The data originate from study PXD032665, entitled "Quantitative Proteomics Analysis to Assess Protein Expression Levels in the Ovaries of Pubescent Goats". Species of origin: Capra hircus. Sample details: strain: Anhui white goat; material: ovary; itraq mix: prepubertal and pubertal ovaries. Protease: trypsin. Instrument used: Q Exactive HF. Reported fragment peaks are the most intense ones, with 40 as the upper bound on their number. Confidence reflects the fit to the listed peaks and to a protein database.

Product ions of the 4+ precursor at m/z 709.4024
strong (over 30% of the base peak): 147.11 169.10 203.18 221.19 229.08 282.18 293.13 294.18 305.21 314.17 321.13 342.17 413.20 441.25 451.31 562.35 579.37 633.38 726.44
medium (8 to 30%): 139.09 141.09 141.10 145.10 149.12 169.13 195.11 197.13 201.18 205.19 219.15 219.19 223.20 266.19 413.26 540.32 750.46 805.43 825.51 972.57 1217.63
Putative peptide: [Acetyl]-ADLANEEK[iTRAQ8plex]PAIAPPVFVFQK[iTRAQ8plex], probability 0.99
PTMs: acetylation on the N-terminus, an iTRAQ 8-plex tag on K8 and an iTRAQ 8-plex tag on K20; Molecular formula: C118[13C]14H208N30[15N]2O36; Error: -1.2 ppm; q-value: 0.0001; Residues whose order the peaks leave open: A1-D2, N5-K8, P9-A12, P13-V15
Annotated peaks:
| m/z | ion |
|---|---|
| 451.31 | y1 |
| 342.17 | b3 |
| 169.10 | internal PA |
| 562.35 | y2-NH3 |
| 726.44 | y3 |
| 294.18 | internal PPV |
| 441.25 | internal PPVF |
| 314.17 | a3 |
| 579.37 | y2 |
| 229.08 | b2 |
| 413.20 | b4 |
| 633.38 | y8²⁺ |
| 282.18 | internal PAI |
| 141.10 | internal PA-CO |
| 805.43 | internal NEEK[iTRAQ8plex] |
| 540.32 | internal PPVFV |
| 972.57 | y5 |
| 825.51 | y4 |
| 1217.63 | b8 |
| 413.26 | y4²⁺ |
| 195.11 | internal PP |
| 169.13 | internal PV-CO |
| 197.13 | internal PV |